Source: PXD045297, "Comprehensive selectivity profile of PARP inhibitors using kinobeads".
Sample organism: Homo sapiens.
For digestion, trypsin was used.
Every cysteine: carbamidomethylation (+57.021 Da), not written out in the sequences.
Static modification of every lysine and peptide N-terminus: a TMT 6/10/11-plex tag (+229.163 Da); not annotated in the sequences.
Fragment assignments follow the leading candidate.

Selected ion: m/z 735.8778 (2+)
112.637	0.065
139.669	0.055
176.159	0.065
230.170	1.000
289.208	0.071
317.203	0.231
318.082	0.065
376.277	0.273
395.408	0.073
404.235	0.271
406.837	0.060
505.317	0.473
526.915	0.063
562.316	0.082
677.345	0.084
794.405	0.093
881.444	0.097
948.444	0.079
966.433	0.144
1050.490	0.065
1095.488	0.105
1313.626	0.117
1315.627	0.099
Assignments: {"376.277": "y1", "505.317": "y2", "794.405": "y5", "881.444": "y6", "317.203": "b1", "404.235": "b2", "677.345": "b4", "966.433": "b7", "1095.488": "b8", "1050.490": "y7-NH3", "289.208": "a1", "562.316": "a3", "230.170": "intact tag"}
Best hit: SSWSSSDEK
Certainty: very high, 99%
Elemental formula: C57[13C]8H101N13[15N]2O23
Precursor mass error: +0.5 ppm
Cleavages seen: 6 of 8
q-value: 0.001
Taxon: Homo sapiens
Measured neutral mass: 1469.741 Da
Stretches of unproven order: S5-D7